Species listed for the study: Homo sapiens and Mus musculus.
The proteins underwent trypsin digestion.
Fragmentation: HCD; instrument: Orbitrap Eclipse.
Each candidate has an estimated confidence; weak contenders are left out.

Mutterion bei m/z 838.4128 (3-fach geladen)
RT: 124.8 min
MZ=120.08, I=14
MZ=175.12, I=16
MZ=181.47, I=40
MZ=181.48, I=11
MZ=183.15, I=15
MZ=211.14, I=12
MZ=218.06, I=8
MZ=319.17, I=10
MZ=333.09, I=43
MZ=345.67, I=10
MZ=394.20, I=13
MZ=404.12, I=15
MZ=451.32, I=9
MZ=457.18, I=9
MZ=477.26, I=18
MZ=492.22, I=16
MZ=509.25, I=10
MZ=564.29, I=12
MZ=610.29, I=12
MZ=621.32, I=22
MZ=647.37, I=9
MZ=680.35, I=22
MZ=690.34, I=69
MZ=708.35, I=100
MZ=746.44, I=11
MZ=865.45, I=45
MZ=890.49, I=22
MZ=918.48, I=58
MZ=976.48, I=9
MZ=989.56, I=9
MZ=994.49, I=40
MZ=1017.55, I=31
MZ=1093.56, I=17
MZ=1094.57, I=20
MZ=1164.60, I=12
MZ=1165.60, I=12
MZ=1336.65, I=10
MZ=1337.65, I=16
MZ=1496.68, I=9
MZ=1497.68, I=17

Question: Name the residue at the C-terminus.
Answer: The residue is arginine (R).

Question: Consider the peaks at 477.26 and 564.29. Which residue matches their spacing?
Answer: gap=87.03; residue=serine (S); residue mass=87.03

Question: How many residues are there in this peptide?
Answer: Peptide length = 22 residues.

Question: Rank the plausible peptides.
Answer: {"(+304.21)-GDSGSPLVC(+57.02)GDAVEGVVTW(+3.99)GSR": "90%"}

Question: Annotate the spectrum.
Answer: 175.12 = y1 | 319.17 = y3 | 509.25 = y4 | 610.29 = y5 | 865.45 = y8 | 994.49 = y9 | 1093.56 = y10 | 1164.60 = y11 | 1336.65 = y13 | 1496.68 = y14 | 477.26 = b2 | 564.29 = b3 | 621.32 = b4 | 708.35 = b5 | 918.48 = b7 | 1017.55 = b8 | 492.22 = y4-NH3 | 976.48 = y9-H2O | 690.34 = b5-H2O | 680.35 = a5 | 890.49 = a7 | 989.56 = a8 | 183.15 = int(PL-CO) | 211.14 = int(PL) | 218.06 = int(C(+57.02)G) | 333.09 = int(C(+57.02)GD) | 404.12 = int(C(+57.02)GDA) | 1094.57 = y10 13C | 1165.60 = y11 13C | 1337.65 = y13 13C

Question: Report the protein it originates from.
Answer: Complement factor D (Cfd, P03953, Mus musculus), residues 207 to 228.

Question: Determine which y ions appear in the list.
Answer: y1, y3, y4, y5, y8, y9, y10, y11, y13 and y14.

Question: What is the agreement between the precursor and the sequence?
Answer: m/z (calc) = 838.4136; error = -0.9 ppm.